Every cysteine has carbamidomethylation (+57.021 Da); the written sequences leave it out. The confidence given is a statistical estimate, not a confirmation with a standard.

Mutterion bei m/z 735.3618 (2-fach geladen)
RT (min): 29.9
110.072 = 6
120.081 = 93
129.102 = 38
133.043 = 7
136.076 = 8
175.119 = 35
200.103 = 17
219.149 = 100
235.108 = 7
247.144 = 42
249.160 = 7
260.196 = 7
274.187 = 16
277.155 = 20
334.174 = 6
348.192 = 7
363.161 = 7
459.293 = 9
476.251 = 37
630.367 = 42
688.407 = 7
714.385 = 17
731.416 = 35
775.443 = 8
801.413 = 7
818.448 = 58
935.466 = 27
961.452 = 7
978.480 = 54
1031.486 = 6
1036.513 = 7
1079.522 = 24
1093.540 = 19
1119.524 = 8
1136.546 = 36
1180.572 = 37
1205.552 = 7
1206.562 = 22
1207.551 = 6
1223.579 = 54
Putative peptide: VFSGTCSTGQK[Carbamyl]VR (90%)
Modified residues: carbamylation on K11 | Chemical formula: C60H100N20O21S | Share of listed intensity explained: 70% | Bonds covered: 9 of 12 | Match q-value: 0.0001 | Taxon: Dreissena polymorpha | Neutral mass: 1468.709 Da
Peak identities: 219.15 a2; 120.08 immonium F; 818.45 y7; 978.48 y8; 1223.58 y11; 630.37 y5; 247.14 b2; 1136.55 y10; 731.42 y6; 175.12 y1; 1079.52 y9; 1206.56 y11-NH3; 714.39 y6-NH3; 274.19 y2; 1119.52 y10-NH3; 961.45 y8-NH3; 133.04 immonium C(cam); 801.41 y7-NH3; 235.11 internal FS; 334.17 b3

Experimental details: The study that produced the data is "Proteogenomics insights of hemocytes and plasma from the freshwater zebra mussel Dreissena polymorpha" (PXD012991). Sample from Dreissena polymorpha. Proteogenomic study of zebra mussel hemolymph combining RNA-seq-derived protein databases with shotgun proteomics to discover immune proteins in hemocytes and plasma. Four hemolymph-derived protein samples were analysed. Digestion protease: trypsin. Recorded on Q Exactive.